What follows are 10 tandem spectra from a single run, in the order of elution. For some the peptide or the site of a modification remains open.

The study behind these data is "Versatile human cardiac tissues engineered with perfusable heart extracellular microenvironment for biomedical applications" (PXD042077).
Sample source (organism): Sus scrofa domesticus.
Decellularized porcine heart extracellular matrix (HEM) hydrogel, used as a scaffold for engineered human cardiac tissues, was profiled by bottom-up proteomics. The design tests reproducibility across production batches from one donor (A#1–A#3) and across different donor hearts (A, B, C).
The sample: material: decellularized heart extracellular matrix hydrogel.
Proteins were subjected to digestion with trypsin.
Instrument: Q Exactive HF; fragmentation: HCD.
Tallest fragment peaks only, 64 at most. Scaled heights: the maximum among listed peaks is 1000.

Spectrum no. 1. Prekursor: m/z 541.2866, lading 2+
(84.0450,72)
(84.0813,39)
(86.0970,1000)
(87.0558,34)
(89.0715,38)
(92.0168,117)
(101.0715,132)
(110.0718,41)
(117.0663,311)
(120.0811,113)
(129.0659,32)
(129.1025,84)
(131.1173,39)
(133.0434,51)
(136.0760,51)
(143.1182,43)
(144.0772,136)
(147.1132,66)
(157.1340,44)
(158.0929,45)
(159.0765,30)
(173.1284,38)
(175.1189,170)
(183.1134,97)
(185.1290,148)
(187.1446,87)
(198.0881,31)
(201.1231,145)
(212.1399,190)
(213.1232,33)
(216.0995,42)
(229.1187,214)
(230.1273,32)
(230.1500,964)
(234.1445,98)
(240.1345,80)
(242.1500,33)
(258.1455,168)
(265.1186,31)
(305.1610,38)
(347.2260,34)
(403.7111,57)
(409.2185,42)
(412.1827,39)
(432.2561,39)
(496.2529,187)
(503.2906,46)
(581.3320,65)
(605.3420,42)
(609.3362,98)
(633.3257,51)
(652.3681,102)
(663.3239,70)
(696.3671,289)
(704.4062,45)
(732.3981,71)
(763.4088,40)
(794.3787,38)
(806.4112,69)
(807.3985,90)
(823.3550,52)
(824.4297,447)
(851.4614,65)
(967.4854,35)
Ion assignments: 84.0450: Q-NH3 immonium; 86.0970: L/I immonium; 101.0715: Q immonium; 117.0663: a1+; 120.0811: F immonium; 158.0929: y1-NH3+; 173.1284: internal-SI-CO; 175.1189: y1+; 183.1134: internal-SI-H2O; 198.0881: internal-QS-H2O; 201.1231: internal-SI; 216.0995: internal-QS; 230.1500: a2+; 240.1345: b2-H2O+; 242.1500: internal-LQ; 258.1455: b2+; 305.1610: y2-NH3+; 403.7111: y7-H2O++; 409.2185: y3+; 496.2529: y4+; 609.3362: y5+; 696.3671: y6+; 806.4112: y7-H2O+; 807.3985: y7-NH3+; 824.4297: y7+
Shortlist:
1. [Carbamidomethyl]-SLQSISSFR, probability 55%
2. something unlisted, probability 45%

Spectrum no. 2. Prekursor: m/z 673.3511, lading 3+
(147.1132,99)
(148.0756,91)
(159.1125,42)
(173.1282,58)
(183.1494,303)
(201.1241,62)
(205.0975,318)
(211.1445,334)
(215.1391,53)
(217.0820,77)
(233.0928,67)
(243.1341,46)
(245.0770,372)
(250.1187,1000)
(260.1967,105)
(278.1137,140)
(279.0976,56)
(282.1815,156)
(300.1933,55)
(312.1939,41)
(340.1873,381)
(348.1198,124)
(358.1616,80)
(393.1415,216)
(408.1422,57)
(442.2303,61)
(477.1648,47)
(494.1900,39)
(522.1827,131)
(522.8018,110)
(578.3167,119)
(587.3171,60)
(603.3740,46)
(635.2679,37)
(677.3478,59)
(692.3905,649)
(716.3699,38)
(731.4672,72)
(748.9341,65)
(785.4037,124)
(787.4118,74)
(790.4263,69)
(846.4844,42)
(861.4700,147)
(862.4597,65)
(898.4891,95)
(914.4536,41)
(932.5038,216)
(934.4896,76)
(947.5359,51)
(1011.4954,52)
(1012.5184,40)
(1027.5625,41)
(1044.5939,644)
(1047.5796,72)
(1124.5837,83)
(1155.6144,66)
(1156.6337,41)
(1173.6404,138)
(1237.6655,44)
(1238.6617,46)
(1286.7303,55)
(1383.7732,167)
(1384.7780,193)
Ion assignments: 147.1132: y1+; 183.1494: internal-IP-CO; 211.1445: internal-IP; 215.1391: internal-EI-CO; 217.0820: internal-TD; 243.1341: internal-EI; 245.0770: internal-DE; 250.1187: a2+; 260.1967: y2+; 278.1137: b2+; 279.0976: internal-YD; 340.1873: internal-EIP; 358.1616: internal-DEI; 393.1415: b3+; 408.1422: internal-YDE; 442.2303: internal-PTDK; 494.1900: a4+; 522.1827: b4+; 522.8018: y9++; 578.3167: y10-H2O++; 587.3171: y10++; 603.3740: y5+; 635.2679: b5+; 692.3905: y12++; 731.4672: y6+; 748.9341: y13++; 846.4844: y7+; 862.4597: y15-NH3++; 947.5359: y8+; 1027.5625: y9-NH3+; 1044.5939: y9+; 1155.6144: y10-H2O+; 1173.6404: y10+; 1286.7303: y11+; 1383.7732: y12+; 1384.7780: y12+ iso1
Shortlist:
1. [Carbamidomethyl]-GYDEIPLEPTDKTEILK, probability 70%
2. something unlisted, probability 30%

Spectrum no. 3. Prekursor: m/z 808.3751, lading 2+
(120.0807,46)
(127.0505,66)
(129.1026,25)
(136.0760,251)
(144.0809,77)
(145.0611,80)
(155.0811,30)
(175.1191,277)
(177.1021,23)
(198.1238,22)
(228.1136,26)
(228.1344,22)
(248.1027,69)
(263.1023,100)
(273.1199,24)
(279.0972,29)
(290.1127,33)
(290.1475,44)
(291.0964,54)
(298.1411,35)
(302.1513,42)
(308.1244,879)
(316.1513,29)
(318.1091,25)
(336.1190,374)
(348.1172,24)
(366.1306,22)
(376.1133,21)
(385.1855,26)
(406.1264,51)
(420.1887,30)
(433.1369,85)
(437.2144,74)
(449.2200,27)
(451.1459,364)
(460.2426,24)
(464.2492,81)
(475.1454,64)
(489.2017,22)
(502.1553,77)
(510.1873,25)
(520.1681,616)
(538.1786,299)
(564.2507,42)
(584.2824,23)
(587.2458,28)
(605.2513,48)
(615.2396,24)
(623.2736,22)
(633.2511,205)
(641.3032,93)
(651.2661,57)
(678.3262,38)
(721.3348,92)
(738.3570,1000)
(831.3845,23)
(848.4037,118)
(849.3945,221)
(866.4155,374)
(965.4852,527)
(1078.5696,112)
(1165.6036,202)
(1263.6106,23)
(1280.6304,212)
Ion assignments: 120.0807: F immonium; 136.0760: Y immonium; 145.0611: a1+; 155.0811: internal-PG; 175.1191: y1+; 228.1344: internal-VQ; 263.1023: internal-FD; 273.1199: y2-NH3+; 279.0972: internal-YD; 290.1475: y2+; 298.1411: internal-DSL-H2O; 302.1513: internal-PGF; 308.1244: a2+; 316.1513: internal-DSL; 318.1091: b2-H2O+; 336.1190: b2+; 348.1172: internal-YDS-H2O; 366.1306: internal-YDS; 420.1887: y3-NH3+; 433.1369: b3-H2O+; 437.2144: y3+; 449.2200: internal-PGFF; 451.1459: b3+; 510.1873: a4+; 520.1681: b4-H2O+; 538.1786: b4+; 584.2824: y4+; 633.2511: b5-H2O+; 641.3032: y5+; 651.2661: b5+; 721.3348: y6-NH3+; 738.3570: y6+; 848.4037: y7-H2O+; 849.3945: y7-NH3+; 866.4155: y7+; 965.4852: y8+; 1078.5696: y9+; 1165.6036: y10+; 1263.6106: y11-NH3+; 1280.6304: y11+
Shortlist:
1. [Carbamidomethyl]-DYDSLVQPGFFDR, probability 70%
2. something unlisted, probability 30%

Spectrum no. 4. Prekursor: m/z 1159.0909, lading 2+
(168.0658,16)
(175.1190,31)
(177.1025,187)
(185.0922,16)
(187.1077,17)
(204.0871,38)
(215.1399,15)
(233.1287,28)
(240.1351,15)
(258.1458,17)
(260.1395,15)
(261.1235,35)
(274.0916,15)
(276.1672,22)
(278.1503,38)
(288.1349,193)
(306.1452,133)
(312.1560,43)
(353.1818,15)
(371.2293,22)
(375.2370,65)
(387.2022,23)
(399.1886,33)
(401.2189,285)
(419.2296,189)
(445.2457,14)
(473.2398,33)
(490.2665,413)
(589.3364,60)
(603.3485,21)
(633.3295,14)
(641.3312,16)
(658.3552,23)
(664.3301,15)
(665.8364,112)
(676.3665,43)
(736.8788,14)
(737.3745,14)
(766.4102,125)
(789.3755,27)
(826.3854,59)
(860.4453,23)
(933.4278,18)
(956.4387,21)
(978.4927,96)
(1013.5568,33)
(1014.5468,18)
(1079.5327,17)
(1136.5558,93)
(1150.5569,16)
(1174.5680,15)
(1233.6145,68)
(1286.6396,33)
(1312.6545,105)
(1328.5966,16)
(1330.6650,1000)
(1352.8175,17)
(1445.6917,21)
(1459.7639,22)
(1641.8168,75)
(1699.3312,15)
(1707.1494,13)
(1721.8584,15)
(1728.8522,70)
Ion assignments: 175.1190: y1+; 177.1025: a1+; 185.0922: internal-SP; 187.1077: internal-VS; 215.1399: internal-TL; 240.1351: internal-AVS-H2O; 258.1458: internal-AVS; 276.1672: y2+; 278.1503: a2+; 288.1349: b2-H2O+; 306.1452: b2+; 312.1560: internal-PVD; 353.1818: internal-PPGT; 371.2293: internal-LAVS; 375.2370: y3+; 399.1886: internal-SPVD; 401.2189: b3-H2O+; 419.2296: b3+; 473.2398: y4-NH3+; 490.2665: b4+; 589.3364: b5+; 603.3485: y5+; 658.3552: b6-H2O+; 665.8364: y12++; 676.3665: b6+; 766.4102: y6+; 978.4927: y8+; 1079.5327: y9+; 1136.5558: y10+; 1233.6145: y11+; 1312.6545: y12-H2O+; 1330.6650: y12+; 1445.6917: y13+; 1641.8168: y15+; 1728.8522: y16+
Shortlist:
1. [Carbamidomethyl]-FTLAVSPVDPPGTPDYIDVTR, probability 70%
2. something unlisted, probability 30%

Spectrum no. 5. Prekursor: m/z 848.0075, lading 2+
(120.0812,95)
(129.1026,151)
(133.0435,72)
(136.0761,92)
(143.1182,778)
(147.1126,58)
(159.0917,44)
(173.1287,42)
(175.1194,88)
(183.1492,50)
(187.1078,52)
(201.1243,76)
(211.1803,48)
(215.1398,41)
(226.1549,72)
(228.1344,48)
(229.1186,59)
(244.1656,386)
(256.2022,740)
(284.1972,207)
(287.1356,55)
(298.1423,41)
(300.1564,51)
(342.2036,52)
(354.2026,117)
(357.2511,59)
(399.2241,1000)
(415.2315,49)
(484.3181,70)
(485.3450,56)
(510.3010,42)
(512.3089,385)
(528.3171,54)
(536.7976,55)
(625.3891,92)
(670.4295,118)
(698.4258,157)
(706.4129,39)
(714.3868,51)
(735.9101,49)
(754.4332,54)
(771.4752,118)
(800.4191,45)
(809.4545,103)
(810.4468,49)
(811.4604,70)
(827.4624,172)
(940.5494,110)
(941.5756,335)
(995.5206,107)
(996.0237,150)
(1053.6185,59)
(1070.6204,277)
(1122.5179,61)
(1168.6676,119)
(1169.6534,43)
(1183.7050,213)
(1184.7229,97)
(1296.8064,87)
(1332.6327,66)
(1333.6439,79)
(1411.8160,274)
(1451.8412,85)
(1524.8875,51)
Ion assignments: 129.1026: y1-H2O+; 143.1182: a1+; 147.1126: y1+; 201.1243: internal-LD-CO; 215.1398: internal-LT; 226.1549: y2-H2O+; 229.1186: internal-LD; 244.1656: y2+; 256.2022: a2+; 284.1972: b2+; 287.1356: internal-TGQ; 300.1564: internal-LEG; 342.2036: internal-LDL; 357.2511: y3+; 399.2241: b3+; 415.2315: internal-TGQK; 485.3450: y4+; 512.3089: b4+; 625.3891: b5+; 670.4295: y6+; 706.4129: y13++; 754.4332: b6+; 771.4752: y7+; 811.4604: b7+; 941.5756: y9+; 1070.6204: y10+; 1183.7050: y11+; 1296.8064: y12+; 1411.8160: y13+; 1451.8412: b13+; 1524.8875: y14+
Shortlist:
1. [Carbamidomethyl]-LLDLLEGLTGQKLPK, probability 85%
2. something unlisted, probability 15%

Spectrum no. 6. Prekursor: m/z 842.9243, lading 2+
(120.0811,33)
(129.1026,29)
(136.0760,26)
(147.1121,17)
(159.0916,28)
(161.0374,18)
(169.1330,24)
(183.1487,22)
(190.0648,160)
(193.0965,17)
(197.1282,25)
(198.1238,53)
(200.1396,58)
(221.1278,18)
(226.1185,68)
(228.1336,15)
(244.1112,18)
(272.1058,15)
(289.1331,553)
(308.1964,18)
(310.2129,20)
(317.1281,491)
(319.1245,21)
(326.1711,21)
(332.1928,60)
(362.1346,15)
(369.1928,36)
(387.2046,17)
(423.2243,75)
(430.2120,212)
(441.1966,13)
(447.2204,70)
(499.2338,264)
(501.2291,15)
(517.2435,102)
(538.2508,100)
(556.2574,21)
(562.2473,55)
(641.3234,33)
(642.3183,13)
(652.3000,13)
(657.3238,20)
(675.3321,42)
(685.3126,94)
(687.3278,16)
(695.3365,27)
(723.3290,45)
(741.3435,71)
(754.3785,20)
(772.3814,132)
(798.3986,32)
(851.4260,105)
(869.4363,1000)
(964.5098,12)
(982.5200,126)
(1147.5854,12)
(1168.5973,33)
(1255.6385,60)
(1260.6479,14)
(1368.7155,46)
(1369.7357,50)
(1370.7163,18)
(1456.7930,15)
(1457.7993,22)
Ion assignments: 129.1026: y1-H2O+; 147.1121: y1+; 159.0916: W immonium; 190.0648: a1+; 200.1396: y2-H2O+; 289.1331: a2+; 308.1964: internal-LPP; 317.1281: b2+; 326.1711: internal-PLD; 332.1928: y4+; 369.1928: internal-LSW-H2O; 387.2046: internal-LSW; 423.2243: internal-PPLD; 430.2120: b3+; 441.1966: internal-PLDD; 447.2204: y5+; 499.2338: b4-H2O+; 517.2435: b4+; 538.2508: internal-PPLDD; 562.2473: y6+; 657.3238: y7-H2O+; 675.3321: y7+; 685.3126: b5-H2O+; 754.3785: y8-H2O+; 772.3814: y8+; 798.3986: b6-H2O+; 851.4260: y9-H2O+; 869.4363: y9+; 964.5098: y10-H2O+; 982.5200: y10+; 1168.5973: y11+; 1255.6385: y12+; 1368.7155: y13+
Shortlist:
1. [Carbamidomethyl]-C[Carbamidomethyl]VLSWLPPLDDGGAK, probability 70%
2. something unlisted, probability 30%

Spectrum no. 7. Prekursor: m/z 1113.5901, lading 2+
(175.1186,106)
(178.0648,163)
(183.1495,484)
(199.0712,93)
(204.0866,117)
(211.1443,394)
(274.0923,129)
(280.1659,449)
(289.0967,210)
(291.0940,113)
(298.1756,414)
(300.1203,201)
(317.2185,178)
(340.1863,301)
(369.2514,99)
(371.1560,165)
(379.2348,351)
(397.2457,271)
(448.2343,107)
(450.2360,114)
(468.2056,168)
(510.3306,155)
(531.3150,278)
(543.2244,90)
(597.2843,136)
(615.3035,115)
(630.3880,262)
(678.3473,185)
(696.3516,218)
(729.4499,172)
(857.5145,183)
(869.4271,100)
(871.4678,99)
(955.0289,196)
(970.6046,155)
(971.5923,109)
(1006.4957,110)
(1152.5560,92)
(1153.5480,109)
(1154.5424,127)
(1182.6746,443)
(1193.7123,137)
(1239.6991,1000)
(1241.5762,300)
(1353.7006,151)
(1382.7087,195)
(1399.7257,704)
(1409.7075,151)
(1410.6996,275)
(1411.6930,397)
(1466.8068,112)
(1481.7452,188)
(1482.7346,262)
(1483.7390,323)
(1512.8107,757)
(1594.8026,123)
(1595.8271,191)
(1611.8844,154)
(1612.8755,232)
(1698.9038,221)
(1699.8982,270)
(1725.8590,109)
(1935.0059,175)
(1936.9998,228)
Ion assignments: 199.0712: b2-H2O+; 280.1659: internal-PLS-H2O; 298.1756: internal-PLS; 300.1203: b3-H2O+; 317.2185: y3+; 397.2457: internal-PLSV; 510.3306: internal-PLSVL; 531.3150: y5+; 597.2843: b6-H2O+; 615.3035: b6+; 630.3880: y6+; 696.3516: b7-H2O+; 729.4499: y7+; 857.5145: y8+; 955.0289: y18++; 970.6046: y9+; 1182.6746: y11+; 1239.6991: y12+; 1382.7087: y13-NH3+; 1399.7257: y13+; 1512.8107: y14+; 1611.8844: y15+; 1612.8755: y15+ iso1; 1698.9038: y16+; 1699.8982: y16+ iso1
Shortlist:
1. DTTPLSVLC[Carbamidomethyl]GPDIQVVS[Formyl]VGIK, probability 85%
2. something unlisted, probability 15%

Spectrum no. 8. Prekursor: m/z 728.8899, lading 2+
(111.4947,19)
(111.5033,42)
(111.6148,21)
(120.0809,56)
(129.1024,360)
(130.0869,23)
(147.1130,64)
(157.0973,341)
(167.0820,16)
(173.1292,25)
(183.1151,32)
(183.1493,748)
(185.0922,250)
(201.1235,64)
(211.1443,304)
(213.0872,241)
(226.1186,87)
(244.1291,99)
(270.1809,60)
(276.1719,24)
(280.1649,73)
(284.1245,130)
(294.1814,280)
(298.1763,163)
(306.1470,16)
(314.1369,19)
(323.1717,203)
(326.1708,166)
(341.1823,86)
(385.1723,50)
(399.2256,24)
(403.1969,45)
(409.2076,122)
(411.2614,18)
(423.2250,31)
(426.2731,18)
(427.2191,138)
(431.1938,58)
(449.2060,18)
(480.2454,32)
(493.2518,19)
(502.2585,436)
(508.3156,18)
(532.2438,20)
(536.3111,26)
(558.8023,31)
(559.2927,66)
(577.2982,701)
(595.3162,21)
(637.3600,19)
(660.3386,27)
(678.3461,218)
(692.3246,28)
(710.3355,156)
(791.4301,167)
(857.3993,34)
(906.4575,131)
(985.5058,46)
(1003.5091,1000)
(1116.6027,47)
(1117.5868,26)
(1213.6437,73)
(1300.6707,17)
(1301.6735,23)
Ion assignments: 120.0809: F immonium; 129.1024: a1+; 130.0869: y1-NH3+; 147.1130: y1+; 157.0973: b1+; 167.0820: internal-SP-H2O; 183.1493: internal-PL-CO; 185.0922: internal-SP; 211.1443: internal-PL; 213.0872: internal-PD; 226.1186: b2-H2O+; 244.1291: b2+; 276.1719: y2-H2O+; 280.1649: internal-SPL-H2O; 284.1245: internal-PAD; 294.1814: y2+; 298.1763: internal-SPL; 323.1717: b3-H2O+; 326.1708: internal-LPD; 341.1823: b3+; 385.1723: internal-TPAD; 409.2076: y3+; 423.2250: internal-PLPD; 427.2191: internal-PDIT; 431.1938: internal-PADF; 480.2454: y4+; 493.2518: y9-H2O++; 502.2585: y9++; 536.3111: internal-PLPDI; 558.8023: y10++; 559.2927: y5-H2O+; 577.2982: y5+; 637.3600: internal-PLPDIT; 660.3386: y6-H2O+; 678.3461: y6+; 791.4301: y7+; 906.4575: y8+; 985.5058: y9-H2O+; 1003.5091: y9+; 1116.6027: y10+; 1213.6437: y11+; 1300.6707: y12+; 1301.6735: y12+ iso1
Shortlist:
1. [Carbamyl]-ISPLPDITPADFK, probability 90%

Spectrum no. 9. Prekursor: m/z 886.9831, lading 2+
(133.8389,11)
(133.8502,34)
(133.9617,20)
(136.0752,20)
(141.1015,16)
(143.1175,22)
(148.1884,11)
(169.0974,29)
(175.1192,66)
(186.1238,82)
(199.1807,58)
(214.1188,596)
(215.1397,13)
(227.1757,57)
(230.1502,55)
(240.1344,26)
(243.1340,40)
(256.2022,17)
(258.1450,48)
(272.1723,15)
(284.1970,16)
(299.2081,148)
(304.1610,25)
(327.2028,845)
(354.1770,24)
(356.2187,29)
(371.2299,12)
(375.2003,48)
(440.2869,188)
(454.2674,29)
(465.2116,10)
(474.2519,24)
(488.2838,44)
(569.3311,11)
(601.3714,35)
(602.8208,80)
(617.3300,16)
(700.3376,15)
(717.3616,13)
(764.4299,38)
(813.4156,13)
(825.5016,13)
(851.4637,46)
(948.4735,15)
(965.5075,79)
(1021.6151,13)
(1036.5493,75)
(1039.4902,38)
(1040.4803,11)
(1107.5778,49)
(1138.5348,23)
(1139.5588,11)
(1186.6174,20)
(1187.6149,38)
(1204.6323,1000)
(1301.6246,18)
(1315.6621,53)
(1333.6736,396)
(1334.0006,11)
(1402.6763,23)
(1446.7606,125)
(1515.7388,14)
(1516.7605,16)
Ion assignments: 136.0752: Y immonium; 141.1015: internal-PA-CO; 169.0974: internal-PA; 175.1192: y1+; 186.1238: a2+; 199.1807: internal-LL-CO; 214.1188: b2+; 215.1397: internal-IE-CO; 227.1757: internal-LL; 240.1344: internal-PAA; 243.1340: internal-IE; 299.2081: a3+; 304.1610: y2+; 327.2028: b3+; 354.1770: internal-PAAN; 356.2187: internal-LIE; 375.2003: y3+; 440.2869: b4+; 474.2519: y8-H2O++; 488.2838: y4+; 569.3311: b5+; 601.3714: y5+; 602.8208: y11++; 764.4299: y6+; 851.4637: y7+; 948.4735: y8-NH3+; 965.5075: y8+; 1036.5493: y9+; 1107.5778: y10+; 1186.6174: y11-H2O+; 1187.6149: y11-NH3+; 1204.6323: y11+; 1315.6621: y12-H2O+; 1333.6736: y12+; 1446.7606: y13+
Shortlist:
1. [Carbamyl]-GLLIEPAANSYLLAER, probability 90%

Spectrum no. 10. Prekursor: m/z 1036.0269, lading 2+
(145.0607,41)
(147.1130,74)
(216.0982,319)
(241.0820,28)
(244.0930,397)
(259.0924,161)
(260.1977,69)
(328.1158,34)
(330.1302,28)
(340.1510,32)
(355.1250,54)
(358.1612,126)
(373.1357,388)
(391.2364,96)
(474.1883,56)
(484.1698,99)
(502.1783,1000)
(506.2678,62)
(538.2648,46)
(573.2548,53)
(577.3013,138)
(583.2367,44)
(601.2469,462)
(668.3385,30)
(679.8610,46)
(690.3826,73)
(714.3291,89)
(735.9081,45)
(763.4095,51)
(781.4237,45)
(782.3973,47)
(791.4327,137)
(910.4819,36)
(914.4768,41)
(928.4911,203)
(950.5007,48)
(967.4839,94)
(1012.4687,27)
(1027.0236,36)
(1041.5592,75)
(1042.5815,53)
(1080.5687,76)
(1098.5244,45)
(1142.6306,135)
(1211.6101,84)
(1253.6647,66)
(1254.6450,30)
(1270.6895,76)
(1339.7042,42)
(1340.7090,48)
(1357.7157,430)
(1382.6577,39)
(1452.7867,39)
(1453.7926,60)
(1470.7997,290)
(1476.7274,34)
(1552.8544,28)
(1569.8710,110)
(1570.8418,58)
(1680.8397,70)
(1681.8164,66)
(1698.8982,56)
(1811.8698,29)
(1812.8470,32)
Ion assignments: 145.0607: a1+; 147.1130: y1+; 216.0982: a2+; 241.0820: internal-EE-H2O; 244.0930: b2+; 259.0924: internal-EE; 260.1977: y2+; 330.1302: internal-AEE; 340.1510: internal-EEV-H2O; 355.1250: b3-H2O+; 358.1612: internal-EEV; 373.1357: b3+; 391.2364: y3+; 484.1698: b4-H2O+; 502.1783: b4+; 506.2678: y4+; 573.2548: a5+; 577.3013: y5+; 583.2367: b5-H2O+; 601.2469: b5+; 690.3826: y6+; 714.3291: b6+; 735.9081: y13++; 791.4327: y7+; 910.4819: y8-H2O+; 914.4768: y16++; 928.4911: y8+; 1012.4687: b9-H2O+; 1027.0236: parent-H2O++; 1142.6306: y10+; 1253.6647: y11-NH3+; 1270.6895: y11+; 1339.7042: y12-H2O+; 1340.7090: y12-NH3+; 1357.7157: y12+; 1452.7867: y13-H2O+; 1453.7926: y13-NH3+; 1470.7997: y13+; 1476.7274: b13-H2O+; 1552.8544: y14-NH3+; 1569.8710: y14+; 1698.8982: y15+; 1811.8698: b16+
Shortlist:
1. [Carbamidomethyl]-DAEEVISQTIHTIADMIK, probability 70%
2. something unlisted, probability 30%